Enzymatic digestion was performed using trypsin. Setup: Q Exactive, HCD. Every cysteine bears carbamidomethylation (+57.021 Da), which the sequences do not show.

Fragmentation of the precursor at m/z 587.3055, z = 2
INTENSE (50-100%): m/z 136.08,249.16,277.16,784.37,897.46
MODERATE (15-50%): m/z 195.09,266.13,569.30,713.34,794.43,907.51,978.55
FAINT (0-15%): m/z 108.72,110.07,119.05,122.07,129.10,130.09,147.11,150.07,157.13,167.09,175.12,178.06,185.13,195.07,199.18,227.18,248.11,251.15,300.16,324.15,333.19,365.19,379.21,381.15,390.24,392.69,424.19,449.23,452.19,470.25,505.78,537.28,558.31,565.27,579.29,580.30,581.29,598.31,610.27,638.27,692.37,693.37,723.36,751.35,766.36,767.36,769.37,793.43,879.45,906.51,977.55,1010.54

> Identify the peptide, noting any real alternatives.
YLIADQHWK
Posterior probability: 0.99

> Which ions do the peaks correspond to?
[(110.07, "immonium H"), (129.10, "y1-H2O"), (130.09, "y1-NH3"), (136.08, "immonium Y"), (147.11, "y1"), (157.13, "int IA-CO"), (185.13, "int IA"), (199.18, "int LI-CO"), (227.18, "int LI"), (249.16, "a2"), (266.13, "int QH"), (277.16, "b2"), (300.16, "int IAD"), (324.15, "int HW"), (333.19, "y2"), (381.15, "int DQH"), (390.24, "b3"), (392.69, "y6++"), (449.23, "y7++"), (452.19, "int ADQH"), (470.25, "y3"), (505.78, "y8++"), (580.30, "y4-H2O"), (581.29, "y4-NH3"), (598.31, "y4"), (713.34, "y5"), (766.36, "y6-H2O"), (784.37, "y6"), (879.45, "y7-H2O"), (897.46, "y7"), (1010.54, "y8")]